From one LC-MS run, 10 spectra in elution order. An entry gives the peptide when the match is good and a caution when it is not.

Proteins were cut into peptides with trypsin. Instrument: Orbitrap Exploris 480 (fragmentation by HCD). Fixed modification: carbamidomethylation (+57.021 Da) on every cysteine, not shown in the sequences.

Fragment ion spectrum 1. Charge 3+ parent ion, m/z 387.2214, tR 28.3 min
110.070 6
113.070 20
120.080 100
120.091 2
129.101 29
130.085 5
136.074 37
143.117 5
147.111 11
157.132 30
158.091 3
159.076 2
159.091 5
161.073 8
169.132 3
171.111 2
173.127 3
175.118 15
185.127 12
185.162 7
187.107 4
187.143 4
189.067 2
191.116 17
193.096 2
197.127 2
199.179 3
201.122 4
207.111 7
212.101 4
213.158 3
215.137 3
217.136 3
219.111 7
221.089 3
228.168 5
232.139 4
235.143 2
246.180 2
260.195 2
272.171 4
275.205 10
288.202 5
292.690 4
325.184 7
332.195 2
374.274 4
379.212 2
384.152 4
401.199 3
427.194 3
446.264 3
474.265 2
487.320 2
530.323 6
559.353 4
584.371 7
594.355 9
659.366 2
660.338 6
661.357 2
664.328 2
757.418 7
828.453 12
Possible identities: {"FAIAYGYVKK": 0.99}
Mods: none
Calculated monoisotopic mass: 1158.6437 Da
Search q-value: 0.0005
Fragment matches:
m/z 147.111: y1
m/z 275.205: y2
m/z 374.274: y3
m/z 594.355: y5
m/z 757.418: y6
m/z 379.212: y6(2+)
m/z 828.453: y7
m/z 219.111: b2
m/z 332.195: b3
m/z 129.101: y1-H2O
m/z 130.085: y1-NH3
m/z 191.116: a2
m/z 157.132: int(AI-CO)
m/z 185.127: int(AI)
m/z 193.096: int(YG-CO)
m/z 221.089: int(YG)
m/z 228.168: int(VK)
m/z 384.152: int(YGY)
m/z 120.080: imm. F
m/z 136.074: imm. Y

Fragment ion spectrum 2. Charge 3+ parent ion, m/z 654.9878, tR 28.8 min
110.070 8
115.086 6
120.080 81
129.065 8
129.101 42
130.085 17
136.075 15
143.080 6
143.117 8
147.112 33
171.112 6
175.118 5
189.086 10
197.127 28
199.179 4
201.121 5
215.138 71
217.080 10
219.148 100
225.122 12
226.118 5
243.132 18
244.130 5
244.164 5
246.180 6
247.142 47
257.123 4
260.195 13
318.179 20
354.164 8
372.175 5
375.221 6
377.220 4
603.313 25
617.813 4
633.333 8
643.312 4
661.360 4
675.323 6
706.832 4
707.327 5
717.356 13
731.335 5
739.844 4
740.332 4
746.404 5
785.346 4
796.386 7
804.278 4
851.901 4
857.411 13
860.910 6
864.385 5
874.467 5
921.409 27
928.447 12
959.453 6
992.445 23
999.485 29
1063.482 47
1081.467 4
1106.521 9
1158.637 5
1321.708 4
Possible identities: {"EIELEDPFEN(deam)MGAQLVK": 0.70, "EIELEDPFENMGAQ(deam)LVK": 0.10}
Positional isomers that this scan does not fully resolve.
Fragment matches, assuming the first:
m/z 147.112: y1
m/z 246.180: y2
m/z 244.164: y4(2+)
m/z 617.813: y11(2+)
m/z 675.323: y12(2+)
m/z 739.844: y13(2+)
m/z 796.386: y14(2+)
m/z 860.910: y15(2+)
m/z 243.132: b2
m/z 372.175: b3
m/z 129.101: y1-H2O
m/z 130.085: y1-NH3
m/z 731.335: y13-NH3(2+)
m/z 851.901: y15-H2O(2+)
m/z 225.122: b2-H2O
m/z 354.164: b3-H2O
m/z 215.138: a2
m/z 257.123: int(GAQ)
m/z 120.080: imm. F

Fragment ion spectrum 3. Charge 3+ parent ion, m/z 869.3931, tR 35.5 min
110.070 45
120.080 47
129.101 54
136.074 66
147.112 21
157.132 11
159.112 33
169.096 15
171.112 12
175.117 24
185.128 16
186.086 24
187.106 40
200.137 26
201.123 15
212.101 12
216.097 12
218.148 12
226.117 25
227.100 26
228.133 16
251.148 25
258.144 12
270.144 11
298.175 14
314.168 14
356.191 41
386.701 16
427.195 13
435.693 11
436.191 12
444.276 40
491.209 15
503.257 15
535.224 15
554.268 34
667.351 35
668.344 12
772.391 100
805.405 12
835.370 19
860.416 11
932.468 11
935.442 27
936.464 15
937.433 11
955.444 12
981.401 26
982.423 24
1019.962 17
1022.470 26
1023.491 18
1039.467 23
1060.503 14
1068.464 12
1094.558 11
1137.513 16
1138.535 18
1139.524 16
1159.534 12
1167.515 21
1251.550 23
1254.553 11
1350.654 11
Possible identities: {"VSPNDHANFGQSTNDSYPTAFHLS": 0.90}
Mods: none
Calculated monoisotopic mass: 2605.1470 Da
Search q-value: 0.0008
Fragment matches:
m/z 356.191: y3
m/z 503.257: y4
m/z 772.391: y7
m/z 386.701: y7(2+)
m/z 935.442: y8
m/z 1022.470: y9
m/z 1137.513: y10
m/z 1251.550: y11
m/z 187.106: b2
m/z 835.370: b8
m/z 982.423: b9
m/z 1039.467: b10
m/z 1167.515: b11
m/z 1254.553: b12
m/z 201.123: y2-H2O
m/z 169.096: b2-H2O
m/z 159.112: a2
m/z 186.086: int(AN)
m/z 212.101: int(PN)
m/z 216.097: int(QS)
m/z 251.148: int(HL)
m/z 270.144: int(PTA)
m/z 535.224: int(PNDHA)
m/z 554.268: int(PTAFH)
m/z 667.351: int(PTAFHL)
m/z 110.070: imm. H
m/z 120.080: imm. F
m/z 136.074: imm. Y

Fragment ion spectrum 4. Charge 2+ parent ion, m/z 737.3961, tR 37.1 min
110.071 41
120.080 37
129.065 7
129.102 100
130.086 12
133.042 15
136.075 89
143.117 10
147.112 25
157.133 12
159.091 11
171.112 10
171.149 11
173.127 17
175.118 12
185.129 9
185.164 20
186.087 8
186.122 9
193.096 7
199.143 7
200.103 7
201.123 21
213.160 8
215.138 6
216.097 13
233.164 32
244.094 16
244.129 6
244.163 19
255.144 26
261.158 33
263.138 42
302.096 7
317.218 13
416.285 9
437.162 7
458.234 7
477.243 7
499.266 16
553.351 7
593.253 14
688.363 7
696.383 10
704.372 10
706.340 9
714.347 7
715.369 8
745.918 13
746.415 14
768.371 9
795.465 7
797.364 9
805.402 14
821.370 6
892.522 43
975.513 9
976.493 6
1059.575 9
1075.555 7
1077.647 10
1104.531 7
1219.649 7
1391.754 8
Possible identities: {"KIQNYLSQPFHV": 0.50}
Fragment matches:
m/z 255.144: y2
m/z 499.266: y4
m/z 714.347: y6
m/z 1104.531: y9
m/z 975.513: b8
m/z 1219.649: b10
m/z 110.071: imm. H
m/z 120.080: imm. F
m/z 136.075: imm. Y

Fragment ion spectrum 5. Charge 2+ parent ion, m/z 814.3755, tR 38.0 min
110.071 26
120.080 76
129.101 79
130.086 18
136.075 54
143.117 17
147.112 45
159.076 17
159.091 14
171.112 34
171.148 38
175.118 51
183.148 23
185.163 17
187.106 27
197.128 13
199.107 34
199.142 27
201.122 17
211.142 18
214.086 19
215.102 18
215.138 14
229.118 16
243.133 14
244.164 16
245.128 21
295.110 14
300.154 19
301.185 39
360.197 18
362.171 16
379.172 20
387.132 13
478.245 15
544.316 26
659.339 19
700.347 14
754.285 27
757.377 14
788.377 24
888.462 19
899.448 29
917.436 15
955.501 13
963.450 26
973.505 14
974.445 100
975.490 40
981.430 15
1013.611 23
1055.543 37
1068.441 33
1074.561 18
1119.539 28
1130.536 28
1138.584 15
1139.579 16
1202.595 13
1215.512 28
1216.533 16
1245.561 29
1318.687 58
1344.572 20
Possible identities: {"GLIEFSNICTASCR": 0.90}
Mods: only the fixed ones
Calculated monoisotopic mass: 1626.7494 Da
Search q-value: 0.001
Fragment matches:
m/z 175.118: y1
m/z 754.285: y6
m/z 981.430: y8
m/z 1068.441: y9
m/z 1215.512: y10
m/z 1344.572: y11
m/z 171.112: b2
m/z 143.117: a2
m/z 120.080: imm. F

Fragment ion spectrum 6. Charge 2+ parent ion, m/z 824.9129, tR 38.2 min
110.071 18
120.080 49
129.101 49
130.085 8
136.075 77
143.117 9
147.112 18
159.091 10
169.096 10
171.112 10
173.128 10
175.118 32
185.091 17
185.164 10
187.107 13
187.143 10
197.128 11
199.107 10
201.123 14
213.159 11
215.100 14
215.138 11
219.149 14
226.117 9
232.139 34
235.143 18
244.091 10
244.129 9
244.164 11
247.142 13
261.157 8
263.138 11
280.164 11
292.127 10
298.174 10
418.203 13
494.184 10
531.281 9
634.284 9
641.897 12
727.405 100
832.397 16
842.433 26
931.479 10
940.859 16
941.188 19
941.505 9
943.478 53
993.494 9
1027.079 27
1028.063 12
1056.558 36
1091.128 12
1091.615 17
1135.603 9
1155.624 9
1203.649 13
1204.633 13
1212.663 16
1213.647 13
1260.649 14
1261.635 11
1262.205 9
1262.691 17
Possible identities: unassigned

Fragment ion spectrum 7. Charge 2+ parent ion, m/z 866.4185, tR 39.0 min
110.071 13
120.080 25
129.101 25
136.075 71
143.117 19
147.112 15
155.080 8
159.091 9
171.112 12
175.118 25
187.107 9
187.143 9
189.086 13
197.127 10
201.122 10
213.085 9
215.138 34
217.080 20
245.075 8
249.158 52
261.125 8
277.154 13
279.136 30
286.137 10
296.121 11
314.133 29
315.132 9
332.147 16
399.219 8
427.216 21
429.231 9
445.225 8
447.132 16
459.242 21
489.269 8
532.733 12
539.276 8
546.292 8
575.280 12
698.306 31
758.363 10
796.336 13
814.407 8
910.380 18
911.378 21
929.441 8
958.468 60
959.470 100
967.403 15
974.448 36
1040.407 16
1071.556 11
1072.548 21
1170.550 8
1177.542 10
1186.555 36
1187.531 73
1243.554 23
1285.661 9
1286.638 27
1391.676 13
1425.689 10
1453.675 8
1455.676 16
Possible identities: {"YIPVRDDDPDGPLM(ox)L": 0.55}
Fragment matches:
m/z 279.136: y2
m/z 489.269: y4
m/z 546.292: y5
m/z 758.363: y7
m/z 1455.676: y13
m/z 277.154: b2
m/z 974.448: b8
m/z 1186.555: b10
m/z 1243.554: b11
m/z 1453.675: b13
m/z 215.138: y2-CH4SO
m/z 261.125: y2-H2O
m/z 1391.676: y13-CH4SO
m/z 249.158: a2
m/z 1425.689: a13
m/z 698.306: int(PVRDDD)
m/z 136.075: imm. Y

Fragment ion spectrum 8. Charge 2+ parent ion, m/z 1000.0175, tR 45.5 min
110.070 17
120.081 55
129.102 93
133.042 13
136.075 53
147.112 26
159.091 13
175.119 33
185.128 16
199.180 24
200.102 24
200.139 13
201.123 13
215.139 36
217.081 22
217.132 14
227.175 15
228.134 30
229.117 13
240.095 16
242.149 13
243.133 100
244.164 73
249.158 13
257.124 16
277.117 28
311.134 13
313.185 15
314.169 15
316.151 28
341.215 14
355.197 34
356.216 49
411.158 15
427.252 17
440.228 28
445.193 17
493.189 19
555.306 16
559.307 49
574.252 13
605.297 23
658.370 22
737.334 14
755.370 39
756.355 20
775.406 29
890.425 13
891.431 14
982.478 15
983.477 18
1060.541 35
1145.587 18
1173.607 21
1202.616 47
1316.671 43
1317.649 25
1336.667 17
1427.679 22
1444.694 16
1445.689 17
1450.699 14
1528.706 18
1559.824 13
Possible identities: {"LELAQQNGFPGWVSVEPK": 0.99}
Mods: none
Calculated monoisotopic mass: 1998.0211 Da
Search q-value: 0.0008
Fragment matches:
m/z 147.112: y1
m/z 244.164: y2
m/z 559.307: y5
m/z 658.370: y6
m/z 1145.587: y10
m/z 1202.616: y11
m/z 1316.671: y12
m/z 1444.694: y13
m/z 243.133: b2
m/z 356.216: b3
m/z 427.252: b4
m/z 555.306: b5
m/z 129.102: y1-H2O
m/z 355.197: y3-H2O
m/z 1427.679: y13-NH3
m/z 983.477: b9-H2O
m/z 215.139: a2
m/z 313.185: int(LAQ)
m/z 314.169: int(ELA)
m/z 316.151: int(SVE)
m/z 440.228: int(PGWV)
m/z 120.081: imm. F
m/z 159.091: imm. W
m/z 1445.689: y13+i

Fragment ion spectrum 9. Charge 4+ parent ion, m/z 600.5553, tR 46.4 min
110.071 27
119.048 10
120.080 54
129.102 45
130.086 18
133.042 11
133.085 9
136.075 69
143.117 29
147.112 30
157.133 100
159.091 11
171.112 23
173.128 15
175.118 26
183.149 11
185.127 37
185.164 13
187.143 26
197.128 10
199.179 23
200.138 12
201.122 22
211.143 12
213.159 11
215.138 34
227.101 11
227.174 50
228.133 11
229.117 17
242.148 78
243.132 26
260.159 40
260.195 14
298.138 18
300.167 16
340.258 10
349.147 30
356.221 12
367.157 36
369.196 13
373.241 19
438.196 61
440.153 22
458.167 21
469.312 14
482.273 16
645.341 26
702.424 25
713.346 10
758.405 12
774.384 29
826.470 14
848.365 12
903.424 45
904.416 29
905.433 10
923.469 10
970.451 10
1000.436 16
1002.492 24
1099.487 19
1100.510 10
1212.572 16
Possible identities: {"ALEDAAGVRGDEVLVEEYIHGR with an M+1 precursor": 0.90}
Mods: none
Calculated monoisotopic mass: 2397.1925 Da
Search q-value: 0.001
Fragment matches:
m/z 175.118: y1
m/z 369.196: y3
m/z 645.341: y5
m/z 774.384: y6
m/z 903.424: y7
m/z 1002.492: y8
m/z 185.127: b2
m/z 157.133: a2
m/z 228.133: int(AGV)
m/z 110.071: imm. H
m/z 136.075: imm. Y

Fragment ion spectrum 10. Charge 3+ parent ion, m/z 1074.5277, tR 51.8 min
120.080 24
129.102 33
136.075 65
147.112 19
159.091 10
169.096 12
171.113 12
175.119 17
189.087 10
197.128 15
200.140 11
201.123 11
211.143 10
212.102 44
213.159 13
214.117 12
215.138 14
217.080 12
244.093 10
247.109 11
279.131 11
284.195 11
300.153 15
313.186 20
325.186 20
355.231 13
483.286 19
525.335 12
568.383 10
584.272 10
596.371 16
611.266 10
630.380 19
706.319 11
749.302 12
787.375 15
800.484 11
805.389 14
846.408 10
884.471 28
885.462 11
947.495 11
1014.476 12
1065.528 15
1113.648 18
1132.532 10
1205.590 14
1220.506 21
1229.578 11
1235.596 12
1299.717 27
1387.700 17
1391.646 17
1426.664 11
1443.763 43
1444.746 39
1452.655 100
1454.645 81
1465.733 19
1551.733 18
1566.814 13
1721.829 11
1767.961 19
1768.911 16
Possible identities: {"SKGM(ox)NTAVGDEGGYAPNLGSN(deam)AEALAVIAEAVK": 0.85}
Mods: oxidation on M4 and deamidation on N21
Calculated monoisotopic mass: 3220.5558 Da
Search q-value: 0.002
Fragment matches:
m/z 147.112: y1
m/z 630.380: y6
m/z 800.484: y8
m/z 1113.648: y11
m/z 1299.717: y13
m/z 1443.763: y15
m/z 1767.961: y18
m/z 884.471: y18(2+)
m/z 706.319: b7
m/z 805.389: b8
m/z 1220.506: b13
m/z 1454.645: b15
m/z 129.102: y1-H2O
m/z 787.375: b8-H2O
m/z 244.093: int(EGG)
m/z 284.195: int(LAV)
m/z 300.153: int(EAV)
m/z 325.186: int(PNL)
m/z 355.231: int(ALAV)
m/z 136.075: imm. Y